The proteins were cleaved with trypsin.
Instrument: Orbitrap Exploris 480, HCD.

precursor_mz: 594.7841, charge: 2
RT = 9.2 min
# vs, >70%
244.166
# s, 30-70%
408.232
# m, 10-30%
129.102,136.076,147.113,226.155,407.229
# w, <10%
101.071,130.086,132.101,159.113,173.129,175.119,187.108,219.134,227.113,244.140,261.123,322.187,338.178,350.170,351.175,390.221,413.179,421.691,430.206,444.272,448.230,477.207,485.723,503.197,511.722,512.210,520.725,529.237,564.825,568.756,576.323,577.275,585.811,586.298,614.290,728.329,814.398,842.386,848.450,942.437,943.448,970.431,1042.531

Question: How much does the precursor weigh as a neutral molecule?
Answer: By the relation M = (m/z − 1.00728) × 2, M is 1187.554 Da.

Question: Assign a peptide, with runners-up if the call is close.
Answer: SRPSGENNQSI, 99%

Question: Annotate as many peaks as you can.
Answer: [(132.101, "y(1) +I"), (219.134, "y(2) +S"), (244.140, "b(2) +SR"), (614.290, "b(6)"), (728.329, "b(7) +N"), (842.386, "b(8) +N"), (421.691, "b(8)++"), (970.431, "b(9) +Q"), (485.723, "b(9)++"), (529.237, "b(10)++ +S"), (227.113, "b(2)-NH3"), (413.179, "b(8)-NH3++"), (477.207, "b(9)-NH3++"), (520.725, "b(10)-NH3++"), (586.298, "a(6)"), (942.437, "a(9)"), (101.071, "Imm-Q")]

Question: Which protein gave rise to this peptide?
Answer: von Willebrand factor type A (Amuc_1164, B2URA4), residues 849 to 859.